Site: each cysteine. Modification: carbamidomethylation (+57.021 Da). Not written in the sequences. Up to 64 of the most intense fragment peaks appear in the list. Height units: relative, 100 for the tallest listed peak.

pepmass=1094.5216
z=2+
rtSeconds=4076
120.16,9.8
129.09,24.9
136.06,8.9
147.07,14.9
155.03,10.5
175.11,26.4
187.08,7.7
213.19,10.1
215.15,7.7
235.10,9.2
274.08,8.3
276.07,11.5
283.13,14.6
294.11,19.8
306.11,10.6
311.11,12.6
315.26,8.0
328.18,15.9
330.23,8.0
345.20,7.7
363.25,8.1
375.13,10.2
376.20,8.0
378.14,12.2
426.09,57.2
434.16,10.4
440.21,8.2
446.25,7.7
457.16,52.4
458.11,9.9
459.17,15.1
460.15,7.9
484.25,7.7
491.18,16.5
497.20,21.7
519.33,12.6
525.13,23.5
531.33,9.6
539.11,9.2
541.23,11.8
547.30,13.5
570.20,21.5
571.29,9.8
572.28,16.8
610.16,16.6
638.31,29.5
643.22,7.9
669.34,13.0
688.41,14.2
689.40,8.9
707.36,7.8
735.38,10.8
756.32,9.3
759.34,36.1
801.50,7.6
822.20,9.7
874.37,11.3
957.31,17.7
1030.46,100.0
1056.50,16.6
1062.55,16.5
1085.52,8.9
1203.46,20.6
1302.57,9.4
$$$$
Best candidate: KYAALCDVFVM(ox)DAFGTAHR (0.99)
Modified residues: oxidation on M11
Molecular formula: C97H146N26O28S2
Calculated mass: 2187.0241 Da
Bonds covered: 12 of 18
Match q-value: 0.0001
Measured neutral mass: 2187.029 Da
Stretches of unproven order: Y2-A3, V8-M11, T16-H18
Marked peaks: y_1 = 175.11, y_4 = 484.25, y_5 = 541.23, y_6 = 688.41, y_7 = 759.34, y_8 = 874.37, y_18++ = 1030.46, b_3 = 363.25, b_4 = 434.16, b_5 = 547.30, b_6 = 707.36, b_7 = 822.20, y_2-H2O = 294.11, b_2-H2O = 274.08, b_3-H2O = 345.20, a_5 = 519.33, prec-H2O++ = 1085.52, imm F = 120.16, imm Y = 136.06

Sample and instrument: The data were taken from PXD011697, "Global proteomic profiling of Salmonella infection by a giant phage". Biological source: Salmonella phage SPN3US. Conditions of this sample: material: cells; medium: M9CA medium with glucose. The peptides come from proteins digested with trypsin. MS instrument: Orbitrap Fusion Lumos. Fragment m/z values are accurate only to about 0.5.